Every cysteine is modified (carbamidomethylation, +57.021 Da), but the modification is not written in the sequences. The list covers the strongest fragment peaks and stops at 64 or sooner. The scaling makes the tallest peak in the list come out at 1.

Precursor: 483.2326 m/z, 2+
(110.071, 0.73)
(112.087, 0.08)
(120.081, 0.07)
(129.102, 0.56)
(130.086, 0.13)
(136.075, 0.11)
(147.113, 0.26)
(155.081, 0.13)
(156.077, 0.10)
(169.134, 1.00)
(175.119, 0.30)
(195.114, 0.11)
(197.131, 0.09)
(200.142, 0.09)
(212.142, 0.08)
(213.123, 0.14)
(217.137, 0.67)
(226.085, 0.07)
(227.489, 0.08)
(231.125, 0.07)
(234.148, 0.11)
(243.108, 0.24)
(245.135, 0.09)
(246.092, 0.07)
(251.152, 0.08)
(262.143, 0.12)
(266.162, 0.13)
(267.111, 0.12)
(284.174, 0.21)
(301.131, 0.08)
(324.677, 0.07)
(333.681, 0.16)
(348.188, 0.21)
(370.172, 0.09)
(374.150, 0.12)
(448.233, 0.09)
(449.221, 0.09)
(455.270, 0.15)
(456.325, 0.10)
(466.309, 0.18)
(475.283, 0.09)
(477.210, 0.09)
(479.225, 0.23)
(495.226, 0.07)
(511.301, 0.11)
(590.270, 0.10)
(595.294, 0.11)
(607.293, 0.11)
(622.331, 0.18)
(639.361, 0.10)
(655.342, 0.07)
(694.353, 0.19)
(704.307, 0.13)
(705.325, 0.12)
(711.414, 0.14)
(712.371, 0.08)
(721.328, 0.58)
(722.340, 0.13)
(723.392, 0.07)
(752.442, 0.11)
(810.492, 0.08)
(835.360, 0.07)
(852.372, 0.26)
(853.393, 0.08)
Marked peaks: 147.113 y1, 234.148 y2, 348.188 y3, 479.225 y4, 607.293 y5, 721.328 y6, 852.372 y7, 245.135 b2, 129.102 y1-H2O, 130.086 y1-NH3, 590.270 y5-NH3, 704.307 y6-NH3, 835.360 y7-NH3, 217.137 a2, 374.150 int MNQ
Proposed peptide: LMNQMNSK (confidence 99%)
PTMs: none
Formula: C38H68N12O13S2
Error: +3.8 ppm
Intensity explained: 34%
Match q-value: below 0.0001
Neutral mass: 964.451 Da
Residues whose order the peaks leave open: none

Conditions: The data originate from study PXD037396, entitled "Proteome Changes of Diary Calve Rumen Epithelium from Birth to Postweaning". The sample derives from Bos taurus. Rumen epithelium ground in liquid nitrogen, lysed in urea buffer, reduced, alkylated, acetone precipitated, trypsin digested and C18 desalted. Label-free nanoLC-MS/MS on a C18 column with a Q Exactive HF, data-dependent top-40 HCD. The sample: strain: Holstein; material: rumen epithelium. Cleaved with trypsin. Instrument = Q Exactive HF; fragmentation = HCD.